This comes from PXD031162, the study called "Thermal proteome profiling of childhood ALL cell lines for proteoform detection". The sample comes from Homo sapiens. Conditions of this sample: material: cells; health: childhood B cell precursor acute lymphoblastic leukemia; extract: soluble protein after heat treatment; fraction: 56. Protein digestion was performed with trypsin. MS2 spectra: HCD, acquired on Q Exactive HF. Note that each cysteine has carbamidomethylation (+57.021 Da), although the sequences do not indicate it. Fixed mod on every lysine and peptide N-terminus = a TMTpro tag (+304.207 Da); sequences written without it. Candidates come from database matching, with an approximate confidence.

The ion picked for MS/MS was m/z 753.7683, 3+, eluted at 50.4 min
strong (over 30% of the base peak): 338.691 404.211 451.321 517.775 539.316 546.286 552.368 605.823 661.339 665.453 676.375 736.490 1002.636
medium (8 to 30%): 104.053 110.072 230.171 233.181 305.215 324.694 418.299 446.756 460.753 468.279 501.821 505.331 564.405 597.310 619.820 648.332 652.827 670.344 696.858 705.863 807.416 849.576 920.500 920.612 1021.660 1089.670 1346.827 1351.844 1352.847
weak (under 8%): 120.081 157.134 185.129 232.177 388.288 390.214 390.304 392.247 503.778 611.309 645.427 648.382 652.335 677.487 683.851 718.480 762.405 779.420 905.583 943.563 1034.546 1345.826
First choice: YAHMINGFTALALTK - almost certain, 99%
Formula: C92[13C]14H169N21[15N]4O26S
Mass error: +3.9 ppm
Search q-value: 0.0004
Interpreted peaks: 451.321: y1 +K, 552.368: y2 +T, 665.453: y3 +L, 736.490: y4 +A, 849.576: y5 +L, 920.612: y6 +A, 1021.660: y7 +T, 468.279: b1 +Y, 539.316: b2 +A, 676.375: b3 +H, 338.691: b3^2+, 807.416: b4 +M, 404.211: b4^2+, 920.500: b5 +I, 460.753: b5^2+, 1034.546: b6 +N, 517.775: b6^2+, 546.286: b7^2+ +G, 619.820: b8^2+ +F, 670.344: b9^2+ +T, 705.863: b10^2+ +A, 762.405: b11^2+ +L, 718.480: y4-H2O, 611.309: b8-NH3^2+, 661.339: b9-H2O^2+, 696.858: b10-H2O^2+, 648.382: a3, 779.420: a4, 157.134: int(AL-CO), 185.129: int(AL), 104.053: Imm-M, 110.072: Imm-H, 120.081: Imm-F, 305.215: cleaved tag